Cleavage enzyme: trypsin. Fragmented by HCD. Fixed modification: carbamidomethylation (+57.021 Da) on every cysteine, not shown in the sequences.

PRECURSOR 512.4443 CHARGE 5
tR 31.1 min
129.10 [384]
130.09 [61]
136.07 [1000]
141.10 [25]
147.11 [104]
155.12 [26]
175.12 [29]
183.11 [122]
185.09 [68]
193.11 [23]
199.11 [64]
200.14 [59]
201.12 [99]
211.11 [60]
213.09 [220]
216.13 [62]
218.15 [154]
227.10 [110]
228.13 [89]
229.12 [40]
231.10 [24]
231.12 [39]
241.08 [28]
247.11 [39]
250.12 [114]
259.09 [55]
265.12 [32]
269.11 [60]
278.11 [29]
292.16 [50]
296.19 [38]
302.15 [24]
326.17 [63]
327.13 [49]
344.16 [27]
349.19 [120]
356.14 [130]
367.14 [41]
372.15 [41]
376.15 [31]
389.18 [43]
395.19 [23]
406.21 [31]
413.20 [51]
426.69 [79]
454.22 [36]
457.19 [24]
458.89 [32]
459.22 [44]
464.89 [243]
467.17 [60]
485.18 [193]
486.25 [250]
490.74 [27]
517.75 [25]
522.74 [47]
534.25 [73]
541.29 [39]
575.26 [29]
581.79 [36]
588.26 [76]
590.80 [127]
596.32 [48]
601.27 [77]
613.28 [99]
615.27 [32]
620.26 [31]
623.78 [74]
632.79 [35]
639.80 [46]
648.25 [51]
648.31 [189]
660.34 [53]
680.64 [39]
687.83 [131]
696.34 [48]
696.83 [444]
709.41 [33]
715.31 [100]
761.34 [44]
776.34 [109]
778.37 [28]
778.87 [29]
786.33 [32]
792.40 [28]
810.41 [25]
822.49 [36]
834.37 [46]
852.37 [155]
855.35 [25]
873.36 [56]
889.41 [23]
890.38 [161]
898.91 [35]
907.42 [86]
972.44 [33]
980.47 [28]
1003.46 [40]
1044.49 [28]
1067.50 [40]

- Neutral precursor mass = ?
  Neutral mass = 5 × (m/z − 1.00728) = 2557.185 Da.

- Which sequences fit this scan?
  LNYKPEEEYPDLSKHNN[+0.9840]HMAK, probability 95% or LNYKPEEEYPDLSKHN[+0.9840]NHMAK, probability 5%

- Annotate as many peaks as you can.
  136.07  imm Y
696.83  y12^2
129.10  y1-H2O
486.25  y4
464.89  y12^3
213.09  internal PD
485.18  internal PEEE
648.31  y11^2
852.37  y7
218.15  y2
687.83  y12-H2O^2
356.14  internal PEE
590.80  y10^2
349.19  y3
250.12  internal NY-CO
227.10  internal PE
147.11  y1
715.31  y6
201.12  y2-NH3
228.13  b2
426.69  y7^2
601.27  y5
623.78  b10-NH3^2
534.25  y9^2
185.09  internal PD-CO
199.11  internal PE-CO
326.17  internal PDL
216.13  internal SK
130.09  y1-NH3
269.11  internal HM
211.11  b2-NH3
200.14  a2
259.09  internal EE
413.20  internal PDLS
648.25  internal PEEEY
292.16  internal YK
639.80  y11-NH3^2
834.37  y14-NH3^2
367.14  internal HNN[+0.9840]
229.12  internal DL
1003.46  b8
1067.50  y9
541.29  internal PDLSK
680.64  y17^3
581.79  y10-H2O^2
376.15  internal YPD
406.21  internal NYK
778.87  y13^2 13C
278.11  internal NY
980.47  y8
241.08  internal EE-H2O
778.37  y13^2
490.74  y8^2
231.10  internal EE-CO

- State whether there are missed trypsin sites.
  The enzyme failed to cut after K14, giving a count of 1.

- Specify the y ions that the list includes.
  y1, y2, y3, y4, y5, y6, y7, y8, y9, y10, y11, y12, y13 and y17.

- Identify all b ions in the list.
  b2 and b8.